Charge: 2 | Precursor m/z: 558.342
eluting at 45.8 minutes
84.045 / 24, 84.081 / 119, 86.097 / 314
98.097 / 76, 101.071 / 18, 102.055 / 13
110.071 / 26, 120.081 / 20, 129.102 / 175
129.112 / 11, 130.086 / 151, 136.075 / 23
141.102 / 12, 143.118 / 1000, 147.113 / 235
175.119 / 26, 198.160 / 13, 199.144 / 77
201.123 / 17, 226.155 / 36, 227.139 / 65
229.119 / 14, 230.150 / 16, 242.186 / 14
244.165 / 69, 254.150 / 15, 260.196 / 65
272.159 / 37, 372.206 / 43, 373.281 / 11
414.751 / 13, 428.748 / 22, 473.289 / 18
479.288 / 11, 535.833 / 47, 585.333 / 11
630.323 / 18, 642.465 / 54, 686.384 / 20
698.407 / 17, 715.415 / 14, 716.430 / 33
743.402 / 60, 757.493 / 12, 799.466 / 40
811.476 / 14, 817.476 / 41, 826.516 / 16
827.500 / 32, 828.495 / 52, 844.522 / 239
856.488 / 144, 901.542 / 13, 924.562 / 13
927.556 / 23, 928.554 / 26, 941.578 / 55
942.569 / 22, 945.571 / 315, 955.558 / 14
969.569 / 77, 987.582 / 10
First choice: [Carbamidomethyl]-ITSDRLLIK, moderate, 80%; something else, very low, 20%
Observed mass: 1114.669 Da
Identified fragments:
- 147.11: y1
- 260.20: y2
- 373.28: y3
- 642.47: y5
- 757.49: y6
- 844.52: y7
- 945.57: y8
- 473.29: y8²⁺
- 272.16: b2
- 630.32: b5
- 743.40: b6
- 372.21: b6²⁺
- 856.49: b7
- 428.75: b7²⁺
- 969.57: b8
- 129.10: y1-H2O
- 130.09: y1-NH3
- 242.19: y2-H2O
- 826.52: y7-H2O
- 827.50: y7-NH3
- 927.56: y8-H2O
- 928.55: y8-NH3
- 254.15: b2-H2O
- 143.12: a1
- 244.17: a2
- 828.50: a7
- 941.58: a8
- 84.08: Imm-K-NH3
- 86.10: Imm-L/I
- 129.11: Imm-R

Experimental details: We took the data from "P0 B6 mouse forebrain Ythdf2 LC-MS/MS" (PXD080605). The material is from Mus musculus. Forebrain lysate co-immunoprecipitated with Ythdf2 antibody or IgG on Protein A/G Dynabeads; SDS-PAGE, in-gel reduction, alkylation and trypsin/Lys-C digestion; C18 cleanup; nanoLC (PepMap C18, 50 cm) on a Q Exactive Plus. Sample details: strain: C57BL/6; material: forebrain; time: postnatal day 0; genotype: wild type; treatment: Ythdf2 antibody pull-down; extract: co-immunoprecipitation, in-gel digest. Protease used: trypsin. Which instrument and fragmentation? Q Exactive Plus and HCD.